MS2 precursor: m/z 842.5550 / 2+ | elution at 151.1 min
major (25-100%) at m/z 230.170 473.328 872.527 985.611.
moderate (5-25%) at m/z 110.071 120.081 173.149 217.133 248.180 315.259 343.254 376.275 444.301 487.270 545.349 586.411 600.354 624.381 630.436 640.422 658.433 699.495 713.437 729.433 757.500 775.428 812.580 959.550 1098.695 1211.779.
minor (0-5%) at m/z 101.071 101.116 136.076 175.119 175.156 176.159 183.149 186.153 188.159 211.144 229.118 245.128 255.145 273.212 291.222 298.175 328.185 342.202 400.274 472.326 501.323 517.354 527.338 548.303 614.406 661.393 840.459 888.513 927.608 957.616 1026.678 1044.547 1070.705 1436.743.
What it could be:
- (tmt)-LTTLVDLLLPK(tmt): confident, 99%
Formula: C74[13C]8H144N14[15N]2O20
Monoisotopic mass: 1683.0952 Da
Intensity explained: 73%
Bonds covered: 10 of 10
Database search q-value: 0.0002
From protein: Signal transducer and activator of transcription 2 (Stat2, Q9WVL2)
Taxon: Mus musculus
Precursor neutral mass: 1683.095 Da
Residues whose order the peaks leave open: none
Peaks accounted for:
| m/z | ion |
|---|---|
| 473.328 | y2 |
| 230.170 | whole tag |
| 872.527 | b6 |
| 985.611 | b7 |
| 1098.695 | b8 |
| 376.275 | y1 |
| 658.433 | b4 |
| 343.254 | b1 |
| 545.349 | b3 |
| 586.411 | y3 |
| 757.500 | b5 |
| 315.259 | a1 |
| 444.301 | b2 |
| 1211.779 | b9 |
| 812.580 | y5 |
| 630.436 | a4 |
| 640.422 | b4-H2O |
| 699.495 | y4 |
| 927.608 | y6 |
| 328.185 | internal LVD |
| 527.338 | b3-H2O |
| 517.354 | a3 |
| 957.616 | a7 |
| 1026.678 | y7 |
| 1070.705 | a8 |
| 342.202 | internal DLL |
| 211.144 | internal LP |
| 183.149 | internal LP-CO |
| 229.118 | internal DL |

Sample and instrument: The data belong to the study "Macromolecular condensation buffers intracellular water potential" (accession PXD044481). The analysed material came from Mus musculus. Digestion of the proteins employed trypsin. Acquired on Q Exactive with HCD.